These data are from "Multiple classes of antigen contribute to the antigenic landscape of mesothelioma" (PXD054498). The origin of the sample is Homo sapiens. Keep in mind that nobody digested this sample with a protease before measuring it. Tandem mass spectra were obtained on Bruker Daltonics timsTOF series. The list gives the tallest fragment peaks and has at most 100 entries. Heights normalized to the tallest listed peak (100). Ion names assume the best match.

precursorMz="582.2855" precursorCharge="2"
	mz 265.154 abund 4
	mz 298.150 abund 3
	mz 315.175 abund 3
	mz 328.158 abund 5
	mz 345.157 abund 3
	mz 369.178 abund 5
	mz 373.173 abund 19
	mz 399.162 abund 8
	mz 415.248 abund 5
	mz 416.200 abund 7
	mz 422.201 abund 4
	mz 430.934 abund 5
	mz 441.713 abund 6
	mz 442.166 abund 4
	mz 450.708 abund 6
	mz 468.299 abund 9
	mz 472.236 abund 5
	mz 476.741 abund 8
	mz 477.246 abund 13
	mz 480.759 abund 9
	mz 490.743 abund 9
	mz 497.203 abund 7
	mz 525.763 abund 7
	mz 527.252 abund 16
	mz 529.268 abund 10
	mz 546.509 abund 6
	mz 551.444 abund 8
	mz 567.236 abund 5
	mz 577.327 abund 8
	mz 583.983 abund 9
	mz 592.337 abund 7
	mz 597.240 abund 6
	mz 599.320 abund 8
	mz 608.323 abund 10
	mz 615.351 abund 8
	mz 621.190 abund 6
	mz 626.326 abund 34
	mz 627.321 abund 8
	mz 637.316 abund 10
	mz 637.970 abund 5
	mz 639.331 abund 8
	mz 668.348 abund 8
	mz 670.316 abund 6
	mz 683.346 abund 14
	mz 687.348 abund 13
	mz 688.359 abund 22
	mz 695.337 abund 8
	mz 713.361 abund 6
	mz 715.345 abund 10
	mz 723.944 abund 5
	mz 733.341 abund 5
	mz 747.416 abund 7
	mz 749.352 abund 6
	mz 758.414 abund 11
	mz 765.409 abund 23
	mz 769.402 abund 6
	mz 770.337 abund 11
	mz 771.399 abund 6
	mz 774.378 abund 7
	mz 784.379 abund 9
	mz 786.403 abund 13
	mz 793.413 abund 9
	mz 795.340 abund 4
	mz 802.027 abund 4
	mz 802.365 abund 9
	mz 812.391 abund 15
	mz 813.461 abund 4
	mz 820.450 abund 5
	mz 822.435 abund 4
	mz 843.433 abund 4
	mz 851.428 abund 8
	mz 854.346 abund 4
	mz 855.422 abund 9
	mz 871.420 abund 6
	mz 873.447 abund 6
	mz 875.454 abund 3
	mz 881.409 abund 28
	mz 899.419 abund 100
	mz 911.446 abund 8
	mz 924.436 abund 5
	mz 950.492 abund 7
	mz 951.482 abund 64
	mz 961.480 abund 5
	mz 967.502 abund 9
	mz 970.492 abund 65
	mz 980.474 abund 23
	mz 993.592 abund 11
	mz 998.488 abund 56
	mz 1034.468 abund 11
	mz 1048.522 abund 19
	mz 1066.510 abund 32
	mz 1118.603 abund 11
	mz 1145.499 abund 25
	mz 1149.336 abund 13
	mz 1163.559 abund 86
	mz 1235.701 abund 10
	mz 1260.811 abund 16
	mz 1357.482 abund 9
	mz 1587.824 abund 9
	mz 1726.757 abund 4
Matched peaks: 265.15: y_2 | 373.17: VGES internal | 399.16: b_3 | 490.74: b_9-H2O^2 | 527.25: b_4 | 529.27: DWKV internal | 608.32: b_5-H2O | 626.33: b_5 | 627.32: b_5 M+1 | 637.32: y_6 | 683.35: b_6 | 765.41: y_7 | 812.39: b_7 | 871.42: a_8 | 881.41: b_8-H2O | 899.42: b_8 | 951.48: y_8 | 970.49: a_9 | 980.47: b_9-H2O | 998.49: b_9 | 1066.51: y_9 | 1163.56: p
Plausible peptides:
1. PDWKVGESVF | 0.99
Mods: none; Calculated monoisotopic mass: 1162.5659 Da; Error: -8.1 ppm; Explained intensity: 51%; Protein match: NADH dehydrogenase [ubiquinone] 1 alpha subcomplex subunit 13 (NDUFA13, Q9P0J0); Observed mass: 1162.556 Da